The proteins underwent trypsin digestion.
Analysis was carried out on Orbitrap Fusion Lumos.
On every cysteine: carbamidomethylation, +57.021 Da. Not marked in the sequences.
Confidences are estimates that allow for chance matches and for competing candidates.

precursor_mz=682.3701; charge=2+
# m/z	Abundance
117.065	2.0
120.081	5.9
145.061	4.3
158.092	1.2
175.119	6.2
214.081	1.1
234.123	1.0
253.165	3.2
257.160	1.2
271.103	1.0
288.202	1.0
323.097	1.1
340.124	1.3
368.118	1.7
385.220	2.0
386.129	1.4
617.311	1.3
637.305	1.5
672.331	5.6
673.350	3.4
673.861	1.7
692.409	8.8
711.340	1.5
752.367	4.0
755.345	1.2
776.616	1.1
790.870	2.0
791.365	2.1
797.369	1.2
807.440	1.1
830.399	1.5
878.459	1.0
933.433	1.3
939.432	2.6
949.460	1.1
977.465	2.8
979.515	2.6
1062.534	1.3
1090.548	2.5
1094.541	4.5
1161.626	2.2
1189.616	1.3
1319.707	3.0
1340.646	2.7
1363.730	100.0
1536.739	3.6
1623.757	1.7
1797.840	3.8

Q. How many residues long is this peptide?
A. Length: 12 residues.

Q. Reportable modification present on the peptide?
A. No, none to report.

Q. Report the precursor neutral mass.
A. Taking the proton mass 1.00728 off the m/z and then multiplying by 2 gives 1362.726 Da.

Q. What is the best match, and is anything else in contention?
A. LRDTADGTFLVR
Est. probability: 99%

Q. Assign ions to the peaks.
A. 1363.730 (p); 692.409 (y6); 175.119 (y1); 120.081 (immonium F); 672.331 (b6); 1094.541 (y10); 253.165 (b2-NH3); 977.465 (b9); 979.515 (y9); 1090.548 (b10); 1161.626 (a11); 385.220 (b3); 673.861 (p-NH3++); 711.340 (b7-H2O); 830.399 (b8); 1189.616 (b11); 617.311 (y11-NH3++); 257.160 (y2-NH3); 158.092 (y1-NH3); 807.440 (y7); 878.459 (y8)

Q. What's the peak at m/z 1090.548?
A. The identity of the m/z 1090.548 peak is b10: the first 10 residues (LRDTADGTFL), charge 1+.

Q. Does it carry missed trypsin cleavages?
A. 1, on the C-terminal side of R2.

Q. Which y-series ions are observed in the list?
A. y1, y6, y7, y8, y9 and y10.